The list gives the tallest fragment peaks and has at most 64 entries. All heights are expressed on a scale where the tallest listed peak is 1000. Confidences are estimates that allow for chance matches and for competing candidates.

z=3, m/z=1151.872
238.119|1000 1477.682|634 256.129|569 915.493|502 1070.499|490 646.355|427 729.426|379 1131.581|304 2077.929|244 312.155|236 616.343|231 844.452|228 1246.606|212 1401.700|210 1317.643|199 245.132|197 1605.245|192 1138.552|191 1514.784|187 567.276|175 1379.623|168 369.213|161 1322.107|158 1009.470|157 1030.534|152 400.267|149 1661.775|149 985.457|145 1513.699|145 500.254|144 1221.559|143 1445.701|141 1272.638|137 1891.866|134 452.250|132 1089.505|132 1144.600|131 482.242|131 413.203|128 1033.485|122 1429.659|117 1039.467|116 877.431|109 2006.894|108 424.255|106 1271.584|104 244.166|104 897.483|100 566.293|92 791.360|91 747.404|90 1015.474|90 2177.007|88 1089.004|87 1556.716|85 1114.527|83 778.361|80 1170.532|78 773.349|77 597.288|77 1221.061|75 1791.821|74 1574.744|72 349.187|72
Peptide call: LMPSAPVN(deam)TTTYVADTESEQADTWDLSERPK
Confidence: very strong
Molecular formula: C148H229N37O56S | Bond coverage: 24 of 30 | Species: Homo sapiens | Observed mass: 3452.594 Da
Peak labels: 238.119 is int PSA-H2O, 244.166 is y2, 245.132 is b2, 256.129 is int PSA, 312.155 is int PVN(deam), 400.267 is y3, 413.203 is int PVN(deam)T, 452.250 is int PSAPV, 482.242 is b5-H2O, 500.254 is b5, 566.293 is y9++, 567.276 is int PSAPVN(deam), 616.343 is y5, 729.426 is y6, 844.452 is y7, 1030.534 is y8, 1039.467 is y18++, 1070.499 is y29+++, 1089.004 is y19++, 1089.505 is y19++ iso1, 1131.581 is y9, 1170.532 is y20++, 1221.061 is y21++, 1221.559 is y21++ iso1, 1246.606 is y10, 1271.584 is y22++, 1317.643 is y11, 1322.107 is y23++, 1379.623 is y24++, 1445.701 is y12, 1477.682 is y26++, 1556.716 is y28++, 1574.744 is y13, 1605.245 is y29++, 1661.775 is y14, 1891.866 is y16, 2006.894 is y17, 2077.929 is y18, 2177.007 is y19

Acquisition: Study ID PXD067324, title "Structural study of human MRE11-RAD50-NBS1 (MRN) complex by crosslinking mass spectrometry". The specimen is from Homo sapiens. Recorded for this sample: material: purified recombinant MRN complex with ATM and DNA; strain: Expi293F (expression host); treatment: BS3 crosslinking with 80 bp dsDNA, ATP and ATM; extract: in-gel trypsin digest. Digestion of the proteins employed trypsin. The mass spectrometer was Orbitrap Exploris 480. These are deconvoluted peaks, so an ion of higher charge, the precursor included, can appear at its 1+ m/z.